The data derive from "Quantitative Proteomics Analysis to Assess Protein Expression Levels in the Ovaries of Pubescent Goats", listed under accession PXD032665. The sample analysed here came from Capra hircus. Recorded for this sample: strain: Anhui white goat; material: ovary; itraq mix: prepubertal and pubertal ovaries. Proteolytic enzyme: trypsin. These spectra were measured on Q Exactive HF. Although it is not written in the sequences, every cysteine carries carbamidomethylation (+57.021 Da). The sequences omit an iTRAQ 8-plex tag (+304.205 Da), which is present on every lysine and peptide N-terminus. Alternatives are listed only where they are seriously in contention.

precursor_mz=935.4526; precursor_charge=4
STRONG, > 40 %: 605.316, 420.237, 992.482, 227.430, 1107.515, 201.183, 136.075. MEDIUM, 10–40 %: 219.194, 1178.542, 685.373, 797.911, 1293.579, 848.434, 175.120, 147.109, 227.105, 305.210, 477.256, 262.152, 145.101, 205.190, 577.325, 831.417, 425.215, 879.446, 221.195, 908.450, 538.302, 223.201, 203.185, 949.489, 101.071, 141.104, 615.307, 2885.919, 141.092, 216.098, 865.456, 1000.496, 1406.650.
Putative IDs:
  N[Deamidated]GQPESEDKYGTTTSQLDADGSYFLYSR: high
Formula: C148[13C]14H244N40[15N]2O59; Calculated mass: 3737.7794 Da; Share of listed intensity explained: 68%; Bonds covered: 17 of 27
Fragment ions: immonium Q at 101.071 | immonium Y at 136.075 | y1+ at 175.120 | SQ internal at 216.098 | PE internal at 227.105 | y2+ at 262.152 | b1+ at 420.237 | y3+ at 425.215 | b2+ at 477.256 | y4+ at 538.302 | a3+ at 577.325 | b3+ at 605.316 | y5+ at 685.373 | b9++ at 797.911 | b5+ at 831.417 | y6+ at 848.434 | b10++ at 879.446 | b12-H2O++ at 949.489 | y8+ at 992.482 | b13-NH3++ at 1000.496 | y9+ at 1107.515 | y10+ at 1178.542 | y11+ at 1293.579 | y12+ at 1406.650